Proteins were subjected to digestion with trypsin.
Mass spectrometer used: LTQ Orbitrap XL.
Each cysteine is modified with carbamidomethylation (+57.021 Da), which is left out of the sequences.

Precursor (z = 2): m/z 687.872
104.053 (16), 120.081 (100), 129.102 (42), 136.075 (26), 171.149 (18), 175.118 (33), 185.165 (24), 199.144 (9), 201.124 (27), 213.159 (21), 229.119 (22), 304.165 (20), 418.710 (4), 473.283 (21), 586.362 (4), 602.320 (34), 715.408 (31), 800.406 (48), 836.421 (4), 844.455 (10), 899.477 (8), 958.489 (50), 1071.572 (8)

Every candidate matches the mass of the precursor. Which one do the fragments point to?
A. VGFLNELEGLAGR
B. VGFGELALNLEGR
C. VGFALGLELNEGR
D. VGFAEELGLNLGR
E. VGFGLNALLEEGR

Pick A, VGFLNELEGLAGR. Ion matches (b and y): 8 for A, 3 for B, 3 for C, 3 for D and 3 for E.

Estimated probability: 99%
Ion assignments:
  175.118 y1
  473.283 y5
  602.320 y6
  715.408 y7
  844.455 y8
  958.489 y9
  1071.572 y10
  304.165 b3
  129.102 a2
  120.081 Imm-F